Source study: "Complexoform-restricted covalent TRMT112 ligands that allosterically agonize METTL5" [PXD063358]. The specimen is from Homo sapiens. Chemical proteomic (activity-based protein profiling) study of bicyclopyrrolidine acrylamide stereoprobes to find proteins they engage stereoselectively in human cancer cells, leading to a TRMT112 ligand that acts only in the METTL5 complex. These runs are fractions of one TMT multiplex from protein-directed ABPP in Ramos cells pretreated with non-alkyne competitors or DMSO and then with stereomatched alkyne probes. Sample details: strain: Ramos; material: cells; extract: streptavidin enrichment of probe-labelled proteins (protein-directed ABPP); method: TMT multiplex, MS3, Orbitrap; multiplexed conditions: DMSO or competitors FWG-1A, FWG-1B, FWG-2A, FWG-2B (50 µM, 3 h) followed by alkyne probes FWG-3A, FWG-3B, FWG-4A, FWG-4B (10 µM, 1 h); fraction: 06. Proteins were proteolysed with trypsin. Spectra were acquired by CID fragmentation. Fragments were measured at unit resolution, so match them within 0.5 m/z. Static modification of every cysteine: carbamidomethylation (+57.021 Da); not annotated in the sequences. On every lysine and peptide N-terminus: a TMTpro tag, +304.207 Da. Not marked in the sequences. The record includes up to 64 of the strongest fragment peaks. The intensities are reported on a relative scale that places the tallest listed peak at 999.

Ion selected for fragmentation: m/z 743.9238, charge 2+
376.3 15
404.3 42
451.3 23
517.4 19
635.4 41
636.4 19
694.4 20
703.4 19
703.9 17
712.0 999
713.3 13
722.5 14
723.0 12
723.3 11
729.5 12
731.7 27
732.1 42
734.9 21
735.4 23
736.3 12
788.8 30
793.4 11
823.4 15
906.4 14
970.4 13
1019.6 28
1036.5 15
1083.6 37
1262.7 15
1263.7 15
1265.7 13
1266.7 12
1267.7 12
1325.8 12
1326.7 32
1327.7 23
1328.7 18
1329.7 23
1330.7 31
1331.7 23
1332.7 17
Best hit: VLM[Oxidation]ENEK
Assignment confidence: very likely, 90%
Other possibilities: none
PTMs: oxidation on M3
Monoisotopic mass: 1485.8358 Da
Mass error: -1.9 ppm
Share of listed intensity explained: 11%
Backbone bonds with an ion: 3 of 6
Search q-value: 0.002
Observed mass: 1485.833 Da
Assigned peaks:
- 451.3: y1+
- 694.4: y3+
- 1083.6: y6+
- 404.3: b1+
- 793.4: b4+
- 1036.5: b6+
- 1019.6: b6-NH3+
- 734.9: precursor-H2O++